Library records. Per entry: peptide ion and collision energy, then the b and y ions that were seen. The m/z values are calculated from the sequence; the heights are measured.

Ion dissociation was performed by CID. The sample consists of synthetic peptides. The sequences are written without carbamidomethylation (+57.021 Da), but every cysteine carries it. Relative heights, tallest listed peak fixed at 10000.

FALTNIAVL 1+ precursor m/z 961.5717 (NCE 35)
529.334=200 [y5]
547.287=300 [b5]
630.382=200 [y6]
660.372=1500 [b6]
731.409=2300 [b7]
743.466=200 [y7]
814.503=200 [y8]
830.477=10000 [b8]

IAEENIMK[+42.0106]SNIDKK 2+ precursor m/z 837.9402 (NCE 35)
275.208=2500 [y2]
314.171=200 [b3]
390.235=1600 [y3]
437.753=100 [y7++]
443.214=800 [b4]
486.247=600 [b8++]
503.319=600 [y4]
529.763=500 [b9++]
557.257=1400 [b5]
559.816=200 [y9++]
616.837=800 [y10++]
617.362=2600 [y5]
643.326=300 [b11++]
670.341=2000 [b6]
681.358=3601 [y11++]
700.840=100 [b12++]
704.394=5801 [y6]
745.880=6001 [y12++]
764.887=700 [b13++]
781.398=1801 [y13++]
801.381=1300 [b7]
874.499=5000 [y7]
971.487=2100 [b8]
1005.540=10000 [y8]
1058.519=1000 [b9]
1118.624=2500 [y9]
1172.562=700 [b10]
1232.667=3601 [y10]
1285.646=2000 [b11]
1361.709=800 [y11]
1400.673=3899 [b12]
1490.752=500 [y12]
1528.768=600 [b13]

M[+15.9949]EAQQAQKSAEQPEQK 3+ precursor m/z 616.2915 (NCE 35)
275.171=200 [y2]
277.085=500 [b2]
315.166=200 [y5++]
348.122=500 [b3]
379.688=200 [y6++]
404.214=100 [y3]
415.206=200 [y7++]
458.722=400 [y8++]
466.219=500 [b8++]
476.181=400 [b4]
501.267=3301 [y4]
509.735=700 [b9++]
522.770=800 [y9++]
545.253=1400 [b10++]
586.799=1600 [y10++]
604.240=10000 [b5]
609.775=3999 [b11++]
622.318=500 [y11++]
629.325=1000 [y5]
673.804=3501 [b12++]
686.347=2200 [y12++]
722.330=600 [b13++]
750.376=3101 [y13++]
758.368=1899 [y6]
785.895=7798 [y14++]
786.852=1700 [b14++]
803.335=900 [b7]
829.405=800 [y7]
850.416=2600 [y15++]
916.437=800 [y8]
931.430=400 [b8]
1044.532=900 [y9]
1172.591=200 [y10]
1243.628=200 [y11]

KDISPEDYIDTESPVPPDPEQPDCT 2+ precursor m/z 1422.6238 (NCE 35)
492.176=300 [y4]
620.234=100 [y5]
785.368=300 [b7]
846.330=1801 [y7]
1058.410=200 [y9]
1061.515=600 [b9]
1155.462=10000 [y10]
1176.542=800 [b10]
1277.590=300 [b11]
1283.079=300 [b23++]
1351.583=600 [y12]
1406.632=500 [b12]
1438.615=400 [y13]
1493.664=700 [b13]
1668.706=300 [y15]
1689.785=6001 [b15]
1783.733=200 [y16]
1998.918=1200 [b18]

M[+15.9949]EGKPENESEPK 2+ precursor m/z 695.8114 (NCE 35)
244.166=6201 [y2]
277.085=3601 [b2]
334.107=1500 [b3]
352.167=600 [y6++]
373.208=500 [y3]
460.240=4299 [y4]
462.202=600 [b4]
465.214=400 [y8++]
466.195=300 [b8++]
529.262=1400 [y9++]
557.772=8301 [y10++]
559.254=1300 [b5]
589.283=2700 [y5]
622.759=700 [b11++]
802.340=1500 [b7]
832.368=300 [y7]
931.383=2600 [b8]
1018.415=1000 [b9]
1057.516=3401 [y9]
1114.537=10000 [y10]
1147.457=7998 [b10]
1243.580=400 [y11]

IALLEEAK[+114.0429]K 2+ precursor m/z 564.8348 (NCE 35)
185.128=1700 [b2]
298.213=4299 [b3]
359.690=200 [y5++]
389.251=5098 [y2]
411.297=1400 [b4]
416.232=300 [y6++]
460.288=2700 [y3]
472.774=7998 [y7++]
491.782=100 [b8++]
508.293=2700 [y8++]
540.339=1100 [b5]
589.330=4700 [y4]
669.382=800 [b6]
718.373=10000 [y5]
740.419=1200 [b7]
831.457=5898 [y6]
944.541=3701 [y7]
982.557=2900 [b8]
1015.578=600 [y8]

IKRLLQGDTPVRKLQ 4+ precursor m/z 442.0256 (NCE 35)
147.076=300 [y1]
199.647=200 [b3++]
242.186=300 [b2]
260.160=100 [y2]
312.731=600 [b5++]
370.742=700 [y6++]
374.893=400 [b10+++]
376.761=500 [b6++]
381.216=200 [y10+++]
388.255=200 [y3]
398.287=500 [b3]
405.271=400 [b7++]
407.915=100 [b11+++]
418.910=300 [y11+++]
421.266=8599 [y7++]
459.949=1000 [b12+++]
462.785=2500 [b8++]
478.780=200 [y8++]
502.647=1899 [b13+++]
507.291=2800 [y9++]
508.639=5698 [y13+++]
511.371=700 [b4]
513.309=1100 [b9++]
540.342=2800 [b14+++]
544.357=200 [y4]
551.337=10000 [y14+++]
561.835=400 [b10++]
571.320=1300 [y10++]
624.456=400 [b5]
627.862=200 [y11++]
684.404=300 [y12++]
689.420=200 [b12++]
740.478=300 [y6]
753.467=600 [b13++]

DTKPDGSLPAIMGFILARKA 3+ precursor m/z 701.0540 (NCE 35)
442.230=100 [b4]
445.288=300 [y4]
503.797=200 [y9++]
557.257=200 [b5]
558.372=600 [y5]
560.339=100 [y10++]
595.858=200 [y11++]
613.808=200 [b12++]
614.278=200 [b6]
642.319=400 [b13++]
644.384=800 [y12++]
671.456=1100 [y6]
715.853=100 [b14++]
744.442=200 [y14++]
772.953=1200 [y15++]
814.394=300 [b8]
818.525=300 [y7]
828.937=100 [b16++]
830.466=400 [y16++]
864.455=100 [b17++]
875.546=700 [y8]
878.993=10000 [y17++]
911.447=100 [b9]
942.506=500 [b18++]
982.484=200 [b10]
1006.587=500 [y9]
1095.568=200 [b11]
1287.761=300 [y12]

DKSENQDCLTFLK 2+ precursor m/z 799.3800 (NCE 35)
244.129=600 [b2]
260.197=800 [y2]
331.161=600 [b3]
407.265=2300 [y3]
460.204=1100 [b4]
508.313=2900 [y4]
512.760=200 [y8++]
569.782=500 [y9++]
574.247=900 [b5]
596.251=300 [b10++]
621.397=1300 [y5]
669.785=500 [b11++]
677.819=200 [y11++]
702.305=1000 [b6]
726.327=300 [b12++]
741.867=3999 [y12++]
781.428=7700 [y6]
817.332=4199 [b7]
896.455=5298 [y7]
977.363=400 [b8]
1024.513=3101 [y8]
1090.447=1400 [b9]
1138.556=6299 [y9]
1191.495=1899 [b10]
1267.599=3301 [y10]
1338.563=2500 [b11]
1354.631=10000 [y11]
1451.647=2300 [b12]

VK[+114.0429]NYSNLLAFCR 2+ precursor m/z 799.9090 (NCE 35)
335.150=2300 [y2]
342.214=1500 [b2]
410.701=100 [b6++]
447.237=300 [y7++]
456.257=1500 [b3]
467.243=100 [b7++]
482.218=7002 [y3]
553.255=10000 [y4]
559.304=100 [b9++]
572.284=100 [y9++]
619.320=1801 [b4]
629.306=200 [y10++]
632.838=200 [b10++]
666.339=4900 [y5]
706.352=1000 [b5]
712.853=300 [b11++]
750.375=2600 [y11++]
779.423=2500 [y6]
820.395=700 [b6]
893.466=2300 [y7]
933.479=1700 [b7]
980.498=5498 [y8]
1046.563=4700 [b8]
1117.600=3899 [b9]
1143.562=3501 [y9]
1257.604=9902 [y10]
1264.668=2200 [b10]
1424.699=700 [b11]

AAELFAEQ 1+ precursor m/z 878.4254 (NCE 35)
347.156=100 [y3]
385.208=300 [b4]
494.225=900 [y4]
532.277=2000 [b5]
603.314=3301 [b6]
607.309=800 [y5]
732.356=10000 [b7]
736.351=900 [y6]

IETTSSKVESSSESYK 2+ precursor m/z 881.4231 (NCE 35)
310.176=300 [y2]
344.182=300 [b3]
397.208=1100 [y3]
445.229=200 [b4]
488.253=200 [b9++]
508.233=100 [y9++]
526.251=300 [y4]
532.261=300 [b5]
572.280=200 [y10++]
575.285=100 [b11++]
613.283=800 [y5]
615.796=300 [y11++]
618.801=200 [b12++]
619.293=400 [b6]
659.312=600 [y12++]
683.323=100 [b13++]
700.315=1400 [y6]
709.836=800 [y13++]
747.388=800 [b7]
760.360=10000 [y14++]
787.347=3601 [y7]
808.370=200 [b15++]
824.881=2300 [y15++]
846.457=2300 [b8]
916.389=4099 [y8]
975.499=1600 [b9]
1015.458=5000 [y9]
1062.531=600 [b10]
1143.553=1899 [y10]
1149.563=300 [b11]
1230.585=2300 [y11]
1236.595=200 [b12]
1317.617=2000 [y12]
1365.638=900 [b13]
1418.665=600 [y13]
1452.670=500 [b14]
1519.712=700 [y14]
1615.733=500 [b15]